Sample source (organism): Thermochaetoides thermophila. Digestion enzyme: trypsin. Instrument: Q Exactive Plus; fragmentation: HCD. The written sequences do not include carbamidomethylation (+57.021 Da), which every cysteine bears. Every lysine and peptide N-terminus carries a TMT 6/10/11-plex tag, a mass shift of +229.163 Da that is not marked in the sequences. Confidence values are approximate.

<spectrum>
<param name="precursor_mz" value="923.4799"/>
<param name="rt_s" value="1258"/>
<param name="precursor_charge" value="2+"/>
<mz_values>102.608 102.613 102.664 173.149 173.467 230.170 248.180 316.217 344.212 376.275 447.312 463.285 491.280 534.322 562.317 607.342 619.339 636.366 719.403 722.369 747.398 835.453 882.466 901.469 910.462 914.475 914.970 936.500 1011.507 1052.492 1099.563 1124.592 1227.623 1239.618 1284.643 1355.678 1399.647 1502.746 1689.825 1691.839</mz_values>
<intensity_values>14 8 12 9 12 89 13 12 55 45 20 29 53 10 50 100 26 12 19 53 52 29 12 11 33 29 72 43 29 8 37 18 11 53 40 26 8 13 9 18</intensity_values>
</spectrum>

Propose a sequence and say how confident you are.
NFAGQYTIDCAK - 99%

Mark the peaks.
tag ion (230.170), a1 (316.217), b1 (344.212), y1 (376.275), y2 (447.312), a2 (463.285), b2 (491.280), a3 (534.322), b3 (562.317), y3 (607.342), b4 (619.339), a5 (719.403), y4 (722.369), b5 (747.398), y5 (835.453), a6 (882.466), b6 (910.462), precursor-H2O++ (914.475), precursor-NH3++ (914.970), y6 (936.500), b7 (1011.507), y7 (1099.563), b8 (1124.592), y8 (1227.623), b9 (1239.618), y9 (1284.643), y10 (1355.678), b10 (1399.647), y11 (1502.746)